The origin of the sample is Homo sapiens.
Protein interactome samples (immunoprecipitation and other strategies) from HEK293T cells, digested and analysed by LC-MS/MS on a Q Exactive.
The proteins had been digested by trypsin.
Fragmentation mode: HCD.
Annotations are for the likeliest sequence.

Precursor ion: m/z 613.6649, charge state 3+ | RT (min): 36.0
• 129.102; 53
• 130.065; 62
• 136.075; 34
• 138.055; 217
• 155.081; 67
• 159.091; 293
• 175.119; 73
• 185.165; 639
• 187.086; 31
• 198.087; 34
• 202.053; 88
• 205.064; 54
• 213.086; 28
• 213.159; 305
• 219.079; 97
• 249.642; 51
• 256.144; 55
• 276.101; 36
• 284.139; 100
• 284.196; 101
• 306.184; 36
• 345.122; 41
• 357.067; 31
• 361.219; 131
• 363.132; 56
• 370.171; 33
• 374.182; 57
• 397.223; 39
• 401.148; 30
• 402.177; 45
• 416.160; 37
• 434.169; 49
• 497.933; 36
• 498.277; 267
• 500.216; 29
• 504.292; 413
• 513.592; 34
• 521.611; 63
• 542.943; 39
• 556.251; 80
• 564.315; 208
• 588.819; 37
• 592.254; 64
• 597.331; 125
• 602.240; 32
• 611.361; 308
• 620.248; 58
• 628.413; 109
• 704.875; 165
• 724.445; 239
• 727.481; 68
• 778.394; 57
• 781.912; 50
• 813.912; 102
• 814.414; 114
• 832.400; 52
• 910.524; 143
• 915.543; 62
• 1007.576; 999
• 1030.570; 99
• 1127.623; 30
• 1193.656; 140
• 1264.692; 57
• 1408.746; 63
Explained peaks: 175.12 = y1 +R, 361.22 = y3 +SV, 498.28 = y4 +H, 249.64 = y4++, 611.36 = y5 +L, 306.18 = y5++, 724.45 = y6 +L, 910.52 = y7 +W, 1007.58 = y8 +P, 504.29 = y8++, 1193.66 = y9 +W, 597.33 = y9++, 1264.69 = y10 +A, 1408.75 = y12 +GS, 704.88 = y12++, 778.39 = y13++ +M[+15.9949], 813.91 = y14++ +A, 542.94 = y14+++, 213.16 = b2 +LV, 284.20 = b3 +A, 832.40 = b8, 588.82 = y9-NH3++, 781.91 = y14-CH4SO++, 185.17 = a2, 205.06 = int. M[+15.9949]G, 219.08 = int. AM[+15.9949], 256.14 = int. WP-CO, 276.10 = int. AM[+15.9949]G, 284.14 = int. WP, 363.13 = int. AM[+15.9949]GS, 397.22 = int. PWL, 402.18 = int. GSAW, 159.09 = imm. W, 814.41 = y14++ isotope
Sequence: LVAM[+15.9949]GSAWPWLLHSVR - very high, 99%
Formula: C86H131N23O20S | Intensity explained: 75% | Bonds covered: 12 of 15 | From protein: General transcription factor 3C polypeptide 1 (GTF3C1, Q12789) | Residues: 1803-1818 | Measured neutral mass: 1837.973 Da